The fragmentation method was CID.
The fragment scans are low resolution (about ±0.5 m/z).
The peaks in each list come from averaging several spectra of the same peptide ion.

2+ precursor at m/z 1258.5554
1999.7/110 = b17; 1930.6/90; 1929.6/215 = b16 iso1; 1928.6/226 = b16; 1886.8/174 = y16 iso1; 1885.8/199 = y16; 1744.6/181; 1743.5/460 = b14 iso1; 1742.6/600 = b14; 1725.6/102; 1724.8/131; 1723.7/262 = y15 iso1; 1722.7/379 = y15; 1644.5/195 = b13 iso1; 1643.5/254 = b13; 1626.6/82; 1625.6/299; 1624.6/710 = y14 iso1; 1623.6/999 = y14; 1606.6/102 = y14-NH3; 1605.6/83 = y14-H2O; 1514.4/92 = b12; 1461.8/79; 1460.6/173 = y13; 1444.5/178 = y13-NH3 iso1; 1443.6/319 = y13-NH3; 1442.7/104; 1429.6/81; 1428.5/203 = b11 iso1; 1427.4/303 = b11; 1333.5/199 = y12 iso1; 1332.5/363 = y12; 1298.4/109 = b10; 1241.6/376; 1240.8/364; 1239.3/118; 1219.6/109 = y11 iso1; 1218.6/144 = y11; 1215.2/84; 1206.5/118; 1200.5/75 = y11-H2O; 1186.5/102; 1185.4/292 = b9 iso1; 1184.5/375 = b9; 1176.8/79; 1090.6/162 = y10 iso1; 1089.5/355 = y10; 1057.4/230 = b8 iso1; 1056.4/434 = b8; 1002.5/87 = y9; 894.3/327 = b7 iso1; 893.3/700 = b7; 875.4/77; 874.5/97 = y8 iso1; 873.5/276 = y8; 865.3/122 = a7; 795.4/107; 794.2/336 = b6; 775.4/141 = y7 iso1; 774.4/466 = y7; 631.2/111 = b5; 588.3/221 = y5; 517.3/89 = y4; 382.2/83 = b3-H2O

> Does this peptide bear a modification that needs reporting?
Yes, carbamidomethylation on C4.

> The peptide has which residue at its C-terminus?
K, that is, lysine.

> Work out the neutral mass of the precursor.
2515.096 Da, obtained as 2 × (m/z − 1.00728).

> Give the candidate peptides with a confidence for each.
HFDC[+57.0215]AYVYQNESEVGEAIQEK
Confidence: 0.99